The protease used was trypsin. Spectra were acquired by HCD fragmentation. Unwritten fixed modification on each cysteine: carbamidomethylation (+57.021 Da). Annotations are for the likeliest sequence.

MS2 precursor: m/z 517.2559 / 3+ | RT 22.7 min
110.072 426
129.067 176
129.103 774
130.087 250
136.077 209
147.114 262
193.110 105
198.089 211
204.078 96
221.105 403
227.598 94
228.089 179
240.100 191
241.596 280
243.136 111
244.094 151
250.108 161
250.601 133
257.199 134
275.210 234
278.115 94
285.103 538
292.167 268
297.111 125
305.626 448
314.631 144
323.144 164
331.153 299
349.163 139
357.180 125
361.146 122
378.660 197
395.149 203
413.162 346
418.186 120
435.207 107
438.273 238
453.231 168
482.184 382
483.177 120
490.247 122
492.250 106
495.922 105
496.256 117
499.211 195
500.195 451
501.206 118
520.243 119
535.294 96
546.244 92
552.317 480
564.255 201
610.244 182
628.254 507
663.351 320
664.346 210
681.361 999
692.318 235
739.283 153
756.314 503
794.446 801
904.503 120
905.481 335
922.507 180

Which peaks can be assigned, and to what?
147.114 y1+; 275.210 y2+; 438.273 y3+; 552.317 y4+; 681.361 y5+; 794.446 y6+; 922.507 y7+; 285.103 b2+; 413.162 b3+; 500.195 b4+; 250.601 b4++; 628.254 b5+; 314.631 b5++; 756.314 b6+; 378.660 b6++; 435.207 b7++; 129.103 y1-H2O+; 130.087 y1-NH3+; 257.199 y2-H2O+; 535.294 y4-NH3+; 663.351 y5-H2O+; 904.503 y7-H2O+; 905.481 y7-NH3+; 221.105 b2-CH4SO+; 349.163 b3-CH4SO+; 395.149 b3-H2O+; 482.184 b4-H2O+; 241.596 b4-H2O++; 564.255 b5-CH4SO+; 610.244 b5-H2O+; 305.626 b5-H2O++; 692.318 b6-CH4SO+; 739.283 b6-NH3+; 495.922 p-CH4SO+++; 243.136 int(LE); 244.094 int(EN); 278.115 int(NY); 292.167 int(YK); 357.180 int(LEN); 520.243 int(LENY); 110.072 immonium H; 136.077 immonium Y; 496.256 p-CH4SO+++ 13C

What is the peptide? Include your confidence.
HM[Oxidation]QSQQLENYKK
Estimated probability: 0.99

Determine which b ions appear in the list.
b2, b3, b4, b5, b6 and b7.

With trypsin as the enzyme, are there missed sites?
1 skipped, after K11.

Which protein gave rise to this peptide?
Dysbindin (DTNBP1, Q96EV8), residues 149 to 160.